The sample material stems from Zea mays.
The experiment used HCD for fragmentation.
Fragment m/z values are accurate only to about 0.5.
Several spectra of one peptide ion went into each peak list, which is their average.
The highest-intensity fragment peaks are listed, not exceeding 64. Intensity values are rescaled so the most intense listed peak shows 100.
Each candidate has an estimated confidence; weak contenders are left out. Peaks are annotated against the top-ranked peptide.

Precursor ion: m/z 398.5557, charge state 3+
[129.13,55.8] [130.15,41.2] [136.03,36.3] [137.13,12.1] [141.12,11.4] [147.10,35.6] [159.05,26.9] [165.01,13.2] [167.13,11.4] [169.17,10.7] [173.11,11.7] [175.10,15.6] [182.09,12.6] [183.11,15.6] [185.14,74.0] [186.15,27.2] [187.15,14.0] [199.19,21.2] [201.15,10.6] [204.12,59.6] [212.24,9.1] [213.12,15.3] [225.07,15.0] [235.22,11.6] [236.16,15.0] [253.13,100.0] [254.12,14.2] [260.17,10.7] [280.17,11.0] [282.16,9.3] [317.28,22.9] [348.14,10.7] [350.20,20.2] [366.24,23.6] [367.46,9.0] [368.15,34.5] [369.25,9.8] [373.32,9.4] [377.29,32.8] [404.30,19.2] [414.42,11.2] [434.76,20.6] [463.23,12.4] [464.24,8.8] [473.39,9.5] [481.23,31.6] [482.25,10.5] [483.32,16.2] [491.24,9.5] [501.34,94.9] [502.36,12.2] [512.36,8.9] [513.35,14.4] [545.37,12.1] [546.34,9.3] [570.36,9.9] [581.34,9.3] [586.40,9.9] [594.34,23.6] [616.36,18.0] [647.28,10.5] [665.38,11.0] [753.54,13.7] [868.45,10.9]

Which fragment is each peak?
147.10 is y1 | 204.12 is y2 | 317.28 is y3 | 404.30 is y4 | 501.34 is y5 | 616.36 is y6 | 377.29 is y7^2 | 868.45 is y8 | 434.76 is y8^2 | 491.24 is y9^2 | 213.12 is b2 | 129.13 is y1-H2O | 185.14 is a2 | 502.36 is y5+i

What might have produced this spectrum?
{"VLLDHDPSLGK": "99%"}

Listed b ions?
b2.

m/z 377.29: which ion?
That's y7^2 at m/z 377.29, in other words the last 7 residues (HDPSLGK), charge 2+.

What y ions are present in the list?
y1, y2, y3, y4, y5, y6, y7, y8 and y9.